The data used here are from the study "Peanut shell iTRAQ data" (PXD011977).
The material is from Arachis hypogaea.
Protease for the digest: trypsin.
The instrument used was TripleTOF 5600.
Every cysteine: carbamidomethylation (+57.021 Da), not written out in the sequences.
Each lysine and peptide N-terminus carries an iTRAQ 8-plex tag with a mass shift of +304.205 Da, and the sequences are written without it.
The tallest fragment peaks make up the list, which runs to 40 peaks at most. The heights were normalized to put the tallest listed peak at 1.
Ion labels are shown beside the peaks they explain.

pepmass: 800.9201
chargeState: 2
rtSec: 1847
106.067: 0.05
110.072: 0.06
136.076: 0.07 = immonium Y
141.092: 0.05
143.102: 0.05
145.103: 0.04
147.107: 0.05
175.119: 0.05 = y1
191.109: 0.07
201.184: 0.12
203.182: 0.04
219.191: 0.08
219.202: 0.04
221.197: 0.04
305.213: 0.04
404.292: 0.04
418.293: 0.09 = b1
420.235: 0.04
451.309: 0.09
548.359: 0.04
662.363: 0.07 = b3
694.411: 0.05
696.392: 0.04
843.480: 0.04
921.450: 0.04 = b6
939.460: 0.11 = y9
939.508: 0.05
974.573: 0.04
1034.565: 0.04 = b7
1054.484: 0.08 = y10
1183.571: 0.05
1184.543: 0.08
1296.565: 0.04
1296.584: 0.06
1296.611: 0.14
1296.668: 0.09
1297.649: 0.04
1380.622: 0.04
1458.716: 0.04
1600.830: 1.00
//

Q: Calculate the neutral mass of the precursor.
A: 1599.826 Da. Working: subtract the proton mass 1.00728 from the m/z, then multiply by 2.

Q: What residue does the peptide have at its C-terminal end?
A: Residue: arginine (R).

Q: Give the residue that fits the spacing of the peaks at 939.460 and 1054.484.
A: Gap: 115.024 | Match: aspartate (D) | Residue mass: 115.027

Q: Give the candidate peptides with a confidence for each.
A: IEDMGALYSAAR
Certainty: 0.99

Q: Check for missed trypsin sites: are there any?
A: The peptide contains none.

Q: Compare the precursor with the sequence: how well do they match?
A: The computed m/z is 800.9189; the error is therefore +1.4 ppm.